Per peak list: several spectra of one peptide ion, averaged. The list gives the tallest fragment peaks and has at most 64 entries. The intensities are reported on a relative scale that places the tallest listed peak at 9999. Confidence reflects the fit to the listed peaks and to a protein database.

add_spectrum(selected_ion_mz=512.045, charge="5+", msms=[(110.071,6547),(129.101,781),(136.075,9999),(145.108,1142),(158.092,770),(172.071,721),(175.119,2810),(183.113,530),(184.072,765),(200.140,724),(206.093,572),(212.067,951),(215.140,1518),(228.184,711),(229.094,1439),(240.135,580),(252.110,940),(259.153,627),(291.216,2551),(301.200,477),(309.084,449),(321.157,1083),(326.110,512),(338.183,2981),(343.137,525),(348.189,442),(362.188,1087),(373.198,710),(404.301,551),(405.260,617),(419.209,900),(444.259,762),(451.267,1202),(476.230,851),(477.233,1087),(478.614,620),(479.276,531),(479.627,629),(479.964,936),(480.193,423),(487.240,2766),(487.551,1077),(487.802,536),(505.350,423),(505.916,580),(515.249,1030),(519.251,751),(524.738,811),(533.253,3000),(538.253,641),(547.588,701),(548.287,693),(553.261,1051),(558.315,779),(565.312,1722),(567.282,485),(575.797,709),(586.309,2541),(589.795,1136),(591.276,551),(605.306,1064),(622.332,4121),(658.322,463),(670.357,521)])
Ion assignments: 136.075 immonium Y, 110.071 immonium H, 622.332 y5, 533.253 b8++, 338.183 y2, 175.119 y1, 487.240 b3, 586.309 b4, 565.312 y4, 229.094 internal NN, 451.267 y3, 145.108 intact tag, 589.795 b9++, 362.188 b5++, 477.233 b11+++, 321.157 y2-NH3, 605.306 y5-NH3, 553.261 b13+++, 515.249 b12+++, 252.110 internal HN, 419.209 b6++, 476.230 b7++, 524.738 b8-NH3++, 558.315 a4, 158.092 y1-NH3, 172.071 internal GN, 373.198 b2, 548.287 y4-NH3, 259.153 b1, 591.276 b14+++, 343.137 internal NNN, 658.322 b10++, 480.193 internal HNNN
What it could be: {"(itraq4)-NNNVHNNNIHNNNNYGNIYR": 0.99}
Mods: an iTRAQ 4-plex tag on the N-terminus; Elemental formula: C103[13C]3H158N39[15N]O35; Calculated monoisotopic mass: 2555.1884 Da; Bond coverage: 19 of 19

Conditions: Source organism: Plasmodium falciparum. For these spectra the fragmentation method was HCD.